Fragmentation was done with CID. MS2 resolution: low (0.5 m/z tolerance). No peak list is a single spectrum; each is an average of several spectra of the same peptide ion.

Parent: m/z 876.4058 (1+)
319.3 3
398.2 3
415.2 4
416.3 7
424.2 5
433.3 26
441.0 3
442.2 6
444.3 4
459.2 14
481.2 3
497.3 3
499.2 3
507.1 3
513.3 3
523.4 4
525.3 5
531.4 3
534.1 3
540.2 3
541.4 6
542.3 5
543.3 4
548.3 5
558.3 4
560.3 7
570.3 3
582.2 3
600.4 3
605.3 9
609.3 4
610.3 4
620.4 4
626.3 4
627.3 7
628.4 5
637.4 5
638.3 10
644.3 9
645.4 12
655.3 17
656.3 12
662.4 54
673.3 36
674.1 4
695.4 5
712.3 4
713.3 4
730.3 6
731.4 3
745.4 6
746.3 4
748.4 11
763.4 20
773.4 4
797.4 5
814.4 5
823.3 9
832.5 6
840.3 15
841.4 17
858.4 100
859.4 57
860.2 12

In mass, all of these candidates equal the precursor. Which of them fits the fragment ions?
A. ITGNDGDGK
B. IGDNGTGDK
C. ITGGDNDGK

ITGGDNDGK, choice C. Number of matched b and y ions: 7 for A, 4 for B and 10 for C.

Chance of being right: 99%
Interpreted peaks:
mz,ion
433.3,y4
605.3,y6
662.4,y7
763.4,y8
673.3,b7
644.3,y7-H2O
655.3,b7-H2O
645.4,a7 or y7-NH3
858.4,prec-H2O